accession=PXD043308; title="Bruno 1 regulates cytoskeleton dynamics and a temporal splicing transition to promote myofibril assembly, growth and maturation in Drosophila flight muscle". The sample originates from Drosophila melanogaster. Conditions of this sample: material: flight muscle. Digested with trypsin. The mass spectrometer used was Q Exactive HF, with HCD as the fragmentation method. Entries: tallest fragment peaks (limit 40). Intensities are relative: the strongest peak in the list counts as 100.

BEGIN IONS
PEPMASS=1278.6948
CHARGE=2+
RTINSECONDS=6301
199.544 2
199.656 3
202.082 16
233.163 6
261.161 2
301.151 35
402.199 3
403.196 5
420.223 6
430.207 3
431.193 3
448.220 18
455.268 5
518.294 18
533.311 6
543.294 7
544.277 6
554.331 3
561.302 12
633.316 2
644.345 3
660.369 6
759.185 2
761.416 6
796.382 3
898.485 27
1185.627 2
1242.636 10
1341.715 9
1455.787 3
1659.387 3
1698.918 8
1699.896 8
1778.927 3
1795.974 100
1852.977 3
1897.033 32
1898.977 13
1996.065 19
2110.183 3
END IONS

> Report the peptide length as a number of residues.
It contains 22 residues.

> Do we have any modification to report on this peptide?
No, there is none to report.

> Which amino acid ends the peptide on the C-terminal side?
Arginine, R.

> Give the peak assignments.
y4 at 518.29, y5 at 633.32, y6 at 796.38, y9 at 1185.63, y10 at 1242.64, y11 at 1341.72, y14 at 1698.92, y15 at 1795.97, y15++ at 898.49, y16 at 1897.03, y17 at 1996.07, b2 at 202.08, b3 at 301.15, b4 at 448.22, b5 at 561.30, b6 at 660.37, b7 at 761.42, y15-NH3 at 1778.93, b4-H2O at 430.21, b4-NH3 at 431.19, b5-H2O at 543.29, b5-NH3 at 544.28, a4 at 420.22, a5 at 533.31, internal-FI-CO at 233.16, internal-FI at 261.16, internal-PPFI at 455.27, internal-PPFIV at 554.33

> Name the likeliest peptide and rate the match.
{"SNVFIVTPPFIVGYLIYDLTER": "near certain"}

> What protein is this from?
Cytochrome b-c1 complex subunit 8 (UQCR-Q, Q9VVH5), residues 51 to 72.